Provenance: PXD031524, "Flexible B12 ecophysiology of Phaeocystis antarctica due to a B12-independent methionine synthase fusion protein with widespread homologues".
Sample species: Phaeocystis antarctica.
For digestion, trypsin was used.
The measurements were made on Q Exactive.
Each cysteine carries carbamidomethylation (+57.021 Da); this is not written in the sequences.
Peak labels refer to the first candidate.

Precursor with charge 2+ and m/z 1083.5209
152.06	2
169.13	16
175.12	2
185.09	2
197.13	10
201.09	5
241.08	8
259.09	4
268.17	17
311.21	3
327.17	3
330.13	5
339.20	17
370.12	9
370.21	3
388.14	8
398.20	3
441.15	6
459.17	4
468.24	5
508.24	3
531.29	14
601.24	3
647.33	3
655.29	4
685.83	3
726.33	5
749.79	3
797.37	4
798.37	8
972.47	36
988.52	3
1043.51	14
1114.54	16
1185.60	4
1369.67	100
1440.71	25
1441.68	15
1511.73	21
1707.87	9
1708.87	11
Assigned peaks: 175.12 [y1 +R], 531.29 [y4 +EQV], 972.47 [y9], 1043.51 [y10 +A], 1114.54 [y11 +A], 1185.60 [y12 +A], 1369.67 [y14 +P(ox)A], 1440.71 [y15 +A], 1511.73 [y16 +A], 1707.87 [y18 +PV], 259.09 [b2 +EE], 388.14 [b3 +E], 459.17 [b4 +A], 655.29 [b6 +PV], 726.33 [b7 +A], 797.37 [b8 +A], 241.08 [b2-18], 370.12 [b3-18], 441.15 [b4-18], 169.13 [int(PV-28)], 185.09 [int(AP(ox))], 197.13 [int(PV)], 201.09 [int(EA)], 268.17 [int(APV)], 327.17 [int(AAP(ox)A)], 330.13 [int(EEA)], 339.20 [int(APVA)], 398.20 [int(P(ox)AAAA)], 1708.87 [y18 M+1]
Sequence: EEEAPVAAP(ox)AAAAPTGADEQVR - 75%; else something else - 25%
Measured neutral mass: 2165.027 Da